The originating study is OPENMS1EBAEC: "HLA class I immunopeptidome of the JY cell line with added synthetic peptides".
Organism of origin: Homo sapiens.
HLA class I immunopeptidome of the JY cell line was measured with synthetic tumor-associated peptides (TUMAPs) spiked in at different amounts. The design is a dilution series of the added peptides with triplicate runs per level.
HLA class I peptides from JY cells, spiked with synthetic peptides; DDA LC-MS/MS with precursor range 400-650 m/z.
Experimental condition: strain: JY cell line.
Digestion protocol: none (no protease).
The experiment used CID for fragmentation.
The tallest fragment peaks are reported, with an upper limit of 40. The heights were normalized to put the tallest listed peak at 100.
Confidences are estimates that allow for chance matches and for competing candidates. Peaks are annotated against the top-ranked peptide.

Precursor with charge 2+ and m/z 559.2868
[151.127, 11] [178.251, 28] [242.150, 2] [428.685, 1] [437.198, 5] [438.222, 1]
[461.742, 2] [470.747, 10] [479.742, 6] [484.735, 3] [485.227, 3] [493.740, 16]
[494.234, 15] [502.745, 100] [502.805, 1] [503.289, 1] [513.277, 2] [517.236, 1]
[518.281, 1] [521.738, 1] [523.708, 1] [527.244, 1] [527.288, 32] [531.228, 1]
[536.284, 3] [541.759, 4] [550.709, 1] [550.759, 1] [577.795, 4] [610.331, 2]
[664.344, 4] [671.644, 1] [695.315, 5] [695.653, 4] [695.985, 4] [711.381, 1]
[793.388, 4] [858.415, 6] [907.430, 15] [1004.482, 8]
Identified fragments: 664.344 -> y5; 793.388 -> y6; 907.430 -> y7; 1004.482 -> y8; 502.745 -> y8++; 610.331 -> b5; 711.381 -> b6; 858.415 -> b7; 493.740 -> b8++; 242.150 -> y2-H2O; 470.747 -> y8-CH4SO++; 494.234 -> y8-NH3++; 484.735 -> b8-H2O++; 485.227 -> b8-NH3++; 527.288 -> parent-CH4SO++
Leading candidate: IPNERTM(+15.99)QL 99%
Chemical formula: C46H80N14O16S; Calculated monoisotopic mass: 1116.5597 Da; Precursor mass error: -0.6 ppm; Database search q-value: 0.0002; Organism: Homo sapiens; Residues whose order the peaks leave open: none